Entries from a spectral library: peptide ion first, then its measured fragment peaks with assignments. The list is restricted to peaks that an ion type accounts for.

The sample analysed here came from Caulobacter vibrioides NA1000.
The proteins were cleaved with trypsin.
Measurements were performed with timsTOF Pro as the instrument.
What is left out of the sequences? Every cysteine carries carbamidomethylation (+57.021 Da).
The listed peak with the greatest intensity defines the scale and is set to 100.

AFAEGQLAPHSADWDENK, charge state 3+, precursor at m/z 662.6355
(219.11 8) = b2
(315.13 2) = internal EGQ
(390.20 3) = y3
(419.19 4) = b4
(476.22 2) = b5
(587.25 4) = b6-17
(590.76 2) = y10-18(2+)
(691.31 4) = y5
(699.34 2) = b7-18
(806.33 2) = y6
(877.37 3) = y7
(964.39 3) = y8
(1101.47 2) = y9
(1198.51 10) = y10
(1269.55 12) = y11
(1567.71 28) = y14
(1678.74 4) = y15-18
(1696.77 24) = y15
(1767.79 100) = y16
(1914.86 15) = y17
ID confidence: 0.99

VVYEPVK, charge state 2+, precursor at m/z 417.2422
(197.13 2) = internal PV
(246.18 6) = y2
(265.12 3) = internal YE-28
(293.11 20) = internal YE
(325.22 6) = y3-18
(326.20 2) = y3-17
(343.23 100) = y3
(390.17 4) = internal YEP
(392.18 2) = internal VYE
(454.27 34) = y4-18
(455.25 2) = y4-17
(472.28 20) = y4
(489.23 8) = internal VYEP
(588.31 3) = b5
(617.34 1) = y5-18
(635.34 66) = y5
(716.40 2) = y6-18
(734.41 53) = y6
ID confidence: 0.99

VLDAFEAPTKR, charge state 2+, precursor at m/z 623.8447
(300.15 14) = internal LDA
(327.21 10) = internal PTK
(328.19 15) = b3
(334.14 7) = internal DAF
(399.22 19) = b4
(424.74 7) = y7(2+)
(501.32 36) = y4
(517.76 19) = y9(2+)
(528.27 3) = b10-17(2+)
(572.35 53) = y5
(614.84 3) = parent-18(2+)
(675.35 3) = b6
(684.38 5) = y6-17
(701.40 55) = y6
(848.46 44) = y7
(919.50 22) = y8
(1034.53 61) = y9
(1147.62 28) = y10
(1246.69 100) = parent
ID confidence: 0.99

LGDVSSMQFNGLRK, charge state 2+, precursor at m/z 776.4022
(587.36 21) = y5
(682.84 26) = y12-17(2+)
(818.37 9) = b8
(862.49 10) = y7
(1080.56 20) = y9
(1167.61 22) = y10
(1249.59 10) = b12
(1381.69 52) = y12
(1551.81 100) = parent
ID confidence: 0.99

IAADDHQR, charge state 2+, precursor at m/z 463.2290
(269.13 8) = y4-18(2+)
(278.14 8) = y4(2+)
(303.18 7) = y2
(335.65 22) = y5(2+)
(371.17 11) = y6(2+)
(398.17 12) = y7-17(2+)
(406.68 57) = y7(2+)
(440.24 52) = y3
(538.24 5) = y4-17
(555.27 53) = y4
(653.26 3) = y5-17
(670.29 68) = y5
(724.29 12) = y6-17
(741.33 100) = y6
(812.36 86) = y7
ID confidence: 0.99